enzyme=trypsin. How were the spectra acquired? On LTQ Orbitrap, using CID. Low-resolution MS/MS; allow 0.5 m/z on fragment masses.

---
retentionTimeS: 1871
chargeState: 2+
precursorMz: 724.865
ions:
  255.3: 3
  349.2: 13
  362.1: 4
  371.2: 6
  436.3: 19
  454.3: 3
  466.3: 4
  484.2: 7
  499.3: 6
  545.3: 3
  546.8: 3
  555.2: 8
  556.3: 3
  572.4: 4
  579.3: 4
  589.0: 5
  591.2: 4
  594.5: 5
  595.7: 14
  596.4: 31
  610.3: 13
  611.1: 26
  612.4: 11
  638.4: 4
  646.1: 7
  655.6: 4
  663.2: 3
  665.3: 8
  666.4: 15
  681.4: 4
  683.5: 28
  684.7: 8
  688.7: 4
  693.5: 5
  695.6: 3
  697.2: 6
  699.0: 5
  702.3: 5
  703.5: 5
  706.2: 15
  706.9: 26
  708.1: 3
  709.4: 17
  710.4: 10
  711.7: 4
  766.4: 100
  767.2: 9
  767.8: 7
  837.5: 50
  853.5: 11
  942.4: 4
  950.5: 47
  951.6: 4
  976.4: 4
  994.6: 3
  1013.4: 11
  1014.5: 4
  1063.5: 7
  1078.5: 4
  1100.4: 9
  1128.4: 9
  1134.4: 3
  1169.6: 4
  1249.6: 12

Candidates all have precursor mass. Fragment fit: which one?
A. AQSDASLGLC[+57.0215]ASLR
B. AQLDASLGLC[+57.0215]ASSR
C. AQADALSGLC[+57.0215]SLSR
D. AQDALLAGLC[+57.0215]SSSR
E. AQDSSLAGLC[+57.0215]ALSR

Best fit: D
Matched b and y fragment ions: 2 for A, 7 for B, 2 for C, 16 for D and 2 for E.

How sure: 99%
Annotated peaks: 766.4 (y7+), 837.5 (y8+), 950.5 (y9+), 596.4 (y5+), 683.5 (b7+), 436.3 (y4+), 709.4 (y6+), 666.4 (b7-NH3+), 349.2 (y3+), 1249.6 (y12+), 853.5 (b9+), 1013.4 (b10+), 612.4 (b6+), 767.2 (y7+ isotope), 665.3 (b7-H2O+), 1063.5 (y10+), 499.3 (b5+), 594.5 (b6-H2O+), 1169.6 (b12-H2O+), 579.3 (y5-NH3+), 1014.5 (b10+ isotope), 951.6 (y9+ isotope)